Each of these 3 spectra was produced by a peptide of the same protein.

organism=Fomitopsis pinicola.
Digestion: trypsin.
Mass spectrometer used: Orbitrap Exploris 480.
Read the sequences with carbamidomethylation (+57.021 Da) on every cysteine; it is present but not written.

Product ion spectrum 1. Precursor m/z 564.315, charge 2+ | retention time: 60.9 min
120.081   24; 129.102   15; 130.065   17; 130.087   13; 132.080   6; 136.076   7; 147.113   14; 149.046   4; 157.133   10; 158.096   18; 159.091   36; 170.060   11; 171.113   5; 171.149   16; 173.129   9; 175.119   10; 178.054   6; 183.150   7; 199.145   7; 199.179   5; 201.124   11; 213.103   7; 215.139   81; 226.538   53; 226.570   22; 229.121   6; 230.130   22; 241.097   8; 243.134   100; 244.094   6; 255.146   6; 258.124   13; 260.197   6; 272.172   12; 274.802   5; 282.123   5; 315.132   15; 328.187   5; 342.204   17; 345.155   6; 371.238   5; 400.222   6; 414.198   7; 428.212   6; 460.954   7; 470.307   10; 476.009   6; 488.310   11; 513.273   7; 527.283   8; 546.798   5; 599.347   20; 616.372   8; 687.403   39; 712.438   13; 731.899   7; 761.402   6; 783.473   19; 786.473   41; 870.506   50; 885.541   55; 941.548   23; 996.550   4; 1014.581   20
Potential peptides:
#1 WASALEVVPR: 0.99
Assigned peaks:
ion	m/z
y8	870.506
Imm-W	159.091
y9	941.548
a2	230.130
y5	599.347
y7	783.473
internal LEV	342.204
y6	712.438
b2	258.124
y2	272.172
y1	175.119
y4	470.307
y2-NH3	255.146
b3	345.155
y3	371.238
internal EVV	328.187

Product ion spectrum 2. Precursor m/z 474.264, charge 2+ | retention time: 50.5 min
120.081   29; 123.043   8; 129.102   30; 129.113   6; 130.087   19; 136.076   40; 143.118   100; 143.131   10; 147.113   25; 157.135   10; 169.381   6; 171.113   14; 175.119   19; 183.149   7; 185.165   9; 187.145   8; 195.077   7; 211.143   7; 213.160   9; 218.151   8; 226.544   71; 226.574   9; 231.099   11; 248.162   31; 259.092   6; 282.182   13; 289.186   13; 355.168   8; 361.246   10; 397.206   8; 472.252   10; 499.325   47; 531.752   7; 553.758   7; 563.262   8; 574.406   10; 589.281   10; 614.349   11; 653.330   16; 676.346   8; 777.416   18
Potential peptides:
#1 GIYDPLAAK: 0.99
Assigned peaks:
ion	m/z
a2	143.118
y5	499.325
Imm-Y	136.076
y1-H2O	129.102
y1	147.113
y1-NH3	130.087
y7	777.416
b2	171.113
internal PLA	282.182
y3	289.186
y6	614.349
internal DPLA	397.206
y2	218.151
internal PL-CO	183.149
internal PL	211.143

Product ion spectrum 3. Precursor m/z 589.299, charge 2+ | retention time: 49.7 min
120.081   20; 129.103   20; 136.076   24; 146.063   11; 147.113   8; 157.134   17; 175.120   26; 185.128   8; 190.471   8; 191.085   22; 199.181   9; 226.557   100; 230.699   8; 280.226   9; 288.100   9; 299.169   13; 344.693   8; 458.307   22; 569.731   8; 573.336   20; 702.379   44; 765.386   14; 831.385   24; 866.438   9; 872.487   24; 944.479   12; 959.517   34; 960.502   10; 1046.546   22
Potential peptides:
#1 MSSGIEDAVLR: 0.99
Assigned peaks:
ion	m/z
y6	702.379
y9	959.517
y1	175.120
y8	872.487
y4	458.307
a2	191.085
y10	1046.546
y5	573.336
b3-H2O	288.100

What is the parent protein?
CCT-theta (FOMPIDRAFT_1143744, S8FW55, Fomitopsis schrenkii).

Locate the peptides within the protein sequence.
MSSGIEDAVLR (20-30), WASALEVVPR (453-462), GIYDPLAAK (511-519).

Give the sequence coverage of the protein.
A total of 30 of 561 residues (5%).